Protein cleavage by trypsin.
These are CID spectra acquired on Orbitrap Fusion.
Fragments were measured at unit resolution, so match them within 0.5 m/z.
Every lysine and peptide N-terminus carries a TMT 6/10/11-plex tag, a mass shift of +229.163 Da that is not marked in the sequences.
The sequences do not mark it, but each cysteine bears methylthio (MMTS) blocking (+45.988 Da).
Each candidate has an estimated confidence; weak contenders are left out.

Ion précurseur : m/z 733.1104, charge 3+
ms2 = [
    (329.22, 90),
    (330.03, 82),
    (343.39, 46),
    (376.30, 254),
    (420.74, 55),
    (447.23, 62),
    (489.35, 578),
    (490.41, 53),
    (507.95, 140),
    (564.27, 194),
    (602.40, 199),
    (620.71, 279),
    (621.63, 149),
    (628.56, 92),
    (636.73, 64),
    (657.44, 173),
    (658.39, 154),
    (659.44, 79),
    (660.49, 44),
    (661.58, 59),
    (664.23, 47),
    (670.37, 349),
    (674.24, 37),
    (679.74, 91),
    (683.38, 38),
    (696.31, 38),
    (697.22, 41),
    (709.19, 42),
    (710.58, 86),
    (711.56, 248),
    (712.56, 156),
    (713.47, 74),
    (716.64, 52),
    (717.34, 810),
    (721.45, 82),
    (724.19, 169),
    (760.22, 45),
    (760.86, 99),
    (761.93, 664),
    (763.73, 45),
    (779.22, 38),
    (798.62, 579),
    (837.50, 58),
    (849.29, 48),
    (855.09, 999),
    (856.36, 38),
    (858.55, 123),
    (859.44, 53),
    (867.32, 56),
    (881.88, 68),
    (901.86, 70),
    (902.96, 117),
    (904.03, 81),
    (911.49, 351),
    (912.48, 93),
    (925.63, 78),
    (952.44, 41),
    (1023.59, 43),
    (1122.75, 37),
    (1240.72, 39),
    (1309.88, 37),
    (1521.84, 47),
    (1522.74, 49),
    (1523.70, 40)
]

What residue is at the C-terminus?
Lysine, symbol K.

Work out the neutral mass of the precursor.
The value is 2196.309 Da, the product of (m/z − 1.00728) and 3.

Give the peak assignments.
y1 +K = 376.30, y2 +I = 489.35, y3 +I = 602.40, y5 +QQ = 858.55, b7++ = 507.95, b8++ +I = 564.27, b9 +L = 1240.72, b9++ = 620.71, b10++ +V = 670.37, b12++ +QQ = 798.62, b13++ +I = 855.09, b14++ +I = 911.49, b14-NH3++ or b14-H2O++ = 902.96, y2 13C = 490.41, y5 13C = 859.44

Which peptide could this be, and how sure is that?
THM(ox)LTNAILVQQIIK, 0.99

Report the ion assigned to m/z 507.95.
m/z 507.95 is identified as b7++, representing the first 7 residues (THMLTNA), charge 2+.

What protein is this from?
Testis-expressed protein 10 (TEX10, Q9NXF1), residues 875 to 889.